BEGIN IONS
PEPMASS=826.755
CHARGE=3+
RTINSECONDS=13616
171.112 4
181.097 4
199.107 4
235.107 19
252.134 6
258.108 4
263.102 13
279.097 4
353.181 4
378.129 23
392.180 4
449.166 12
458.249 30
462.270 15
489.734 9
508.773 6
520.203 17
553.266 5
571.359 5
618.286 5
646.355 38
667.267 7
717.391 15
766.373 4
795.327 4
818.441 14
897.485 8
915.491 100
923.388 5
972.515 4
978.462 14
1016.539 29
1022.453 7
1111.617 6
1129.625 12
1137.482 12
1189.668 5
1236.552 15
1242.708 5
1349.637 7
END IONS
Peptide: DFDAAFQQVDVLLTPTAPSPAFK
Reliability: 0.99
Formula: C115H172N26O35 | Calculated monoisotopic mass: 2477.2478 Da | Intensity explained: 87% | Bond coverage: 17 of 22 | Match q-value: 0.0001 | Precursor neutral mass: 2477.243 Da | Stretches of unproven order: D1-F2, P18-S19, P20-K23
Peak assignments:
462.270: y4
646.355: y6
717.391: y7
818.441: y8
915.491: y9
458.249: y9²⁺
1016.539: y10
508.773: y10²⁺
1129.625: y11
1242.708: y12
263.102: b2
378.129: b3
449.166: b4
520.203: b5
667.267: b6
795.327: b7
923.388: b8
1022.453: b9
1137.482: b10
1236.552: b11
1349.637: b12
897.485: y9-H2O
1111.617: y11-H2O
235.107: a2
171.112: TP-CO internal
181.097: TP-H2O internal
199.107: TP internal
258.108: DAA internal
353.181: APSP internal

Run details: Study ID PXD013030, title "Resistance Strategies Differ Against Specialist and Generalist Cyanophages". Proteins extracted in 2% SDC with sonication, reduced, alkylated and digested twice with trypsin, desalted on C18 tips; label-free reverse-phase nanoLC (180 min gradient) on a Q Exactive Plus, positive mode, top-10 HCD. Digestion enzyme: trypsin. These are HCD spectra.